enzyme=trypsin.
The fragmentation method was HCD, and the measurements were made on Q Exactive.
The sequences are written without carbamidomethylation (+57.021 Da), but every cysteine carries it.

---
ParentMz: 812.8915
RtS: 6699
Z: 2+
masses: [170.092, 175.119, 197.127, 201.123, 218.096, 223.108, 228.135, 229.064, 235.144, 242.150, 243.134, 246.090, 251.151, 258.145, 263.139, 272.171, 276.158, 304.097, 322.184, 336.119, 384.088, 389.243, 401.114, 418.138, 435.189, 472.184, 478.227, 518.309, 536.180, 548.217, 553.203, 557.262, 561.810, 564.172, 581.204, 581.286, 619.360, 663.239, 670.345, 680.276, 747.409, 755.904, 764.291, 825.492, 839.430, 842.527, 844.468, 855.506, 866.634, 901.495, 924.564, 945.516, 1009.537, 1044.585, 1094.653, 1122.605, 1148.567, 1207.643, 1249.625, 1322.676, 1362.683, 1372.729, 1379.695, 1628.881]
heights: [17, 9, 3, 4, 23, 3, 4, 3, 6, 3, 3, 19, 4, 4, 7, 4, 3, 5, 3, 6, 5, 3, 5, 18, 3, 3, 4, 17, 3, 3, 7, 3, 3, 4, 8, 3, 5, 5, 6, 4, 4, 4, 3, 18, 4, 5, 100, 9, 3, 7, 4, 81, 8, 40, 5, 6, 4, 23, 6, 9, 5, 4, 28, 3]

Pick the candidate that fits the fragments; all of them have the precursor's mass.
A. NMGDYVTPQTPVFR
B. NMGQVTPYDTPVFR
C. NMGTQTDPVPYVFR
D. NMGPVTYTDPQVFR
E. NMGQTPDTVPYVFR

The answer is A. Compare the matched b and y ions: 15 for A, 7 for B, 5 for C, 5 for D and 5 for E.

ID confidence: 99%
Fragment ions:
175.119 → y1
197.127 → internal PV
201.123 → internal VT
218.096 → a2
229.064 → b2-NH3
235.144 → internal YV-CO
246.090 → b2
263.139 → internal YV
304.097 → internal MGD
322.184 → y2
336.119 → internal GDY
401.114 → b4-NH3
418.138 → b4
435.189 → internal GDYV
518.309 → y4
564.172 → b5-NH3
581.204 → b5
619.360 → y5
663.239 → b6-NH3
680.276 → b6
747.409 → y6
764.291 → b7-NH3
844.468 → y7
945.516 → y8
1044.585 → y9
1207.643 → y10
1322.676 → y11
1362.683 → y12-NH3
1379.695 → y12